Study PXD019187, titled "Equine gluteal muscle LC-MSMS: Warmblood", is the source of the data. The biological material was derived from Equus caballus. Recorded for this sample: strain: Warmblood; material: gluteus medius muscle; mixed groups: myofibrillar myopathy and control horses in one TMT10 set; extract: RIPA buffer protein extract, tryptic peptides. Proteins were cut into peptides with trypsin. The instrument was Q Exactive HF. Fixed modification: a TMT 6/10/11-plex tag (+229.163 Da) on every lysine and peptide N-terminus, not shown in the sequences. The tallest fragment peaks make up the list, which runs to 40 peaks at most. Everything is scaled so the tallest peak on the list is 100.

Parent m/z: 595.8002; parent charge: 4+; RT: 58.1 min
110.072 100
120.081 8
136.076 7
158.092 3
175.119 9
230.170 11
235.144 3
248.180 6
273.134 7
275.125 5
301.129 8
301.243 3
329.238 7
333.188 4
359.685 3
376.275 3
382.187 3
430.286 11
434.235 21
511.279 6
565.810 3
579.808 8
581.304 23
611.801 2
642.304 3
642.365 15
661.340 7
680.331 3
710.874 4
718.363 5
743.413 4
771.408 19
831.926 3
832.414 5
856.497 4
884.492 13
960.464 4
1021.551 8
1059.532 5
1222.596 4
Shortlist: {"VTPDELHHYVQNHFTSAR": 0.99}
PTMs: only the fixed ones
Formula: C103[13C]4H159N30[15N]O31
Calculated mass: 2379.1923 Da
Precursor error: -8.6 ppm
Backbone bonds with an ion: 14 of 17
Order taken from the database: P3-D4, Q11-N12, S16-A17
Fragment matches:
| m/z | ion |
|---|---|
| 110.07 | Imm-H |
| 120.08 | Imm-F |
| 136.08 | Imm-Y |
| 158.09 | y1-NH3 |
| 175.12 | y1 |
| 230.17 | intact tag |
| 273.13 | HY-CO internal |
| 275.13 | HH internal |
| 301.13 | HY internal |
| 301.24 | a1 |
| 329.24 | b1 |
| 333.19 | y3 |
| 359.69 | y6++ |
| 430.29 | b2 |
| 434.24 | y4 |
| 511.28 | b7++ |
| 579.81 | b8++ |
| 581.30 | y5 |
| 611.80 | y10++ |
| 642.37 | b4 |
| 661.34 | b9++ |
| 680.33 | y11++ |
| 710.87 | b10++ |
| 718.36 | y6 |
| 743.41 | a5 |
| 771.41 | b5 |
| 831.93 | b12++ |
| 856.50 | a6 |
| 884.49 | b6 |
| 960.46 | y8 |
| 1021.55 | b7 |
| 1059.53 | y9 |
| 1222.60 | y10 |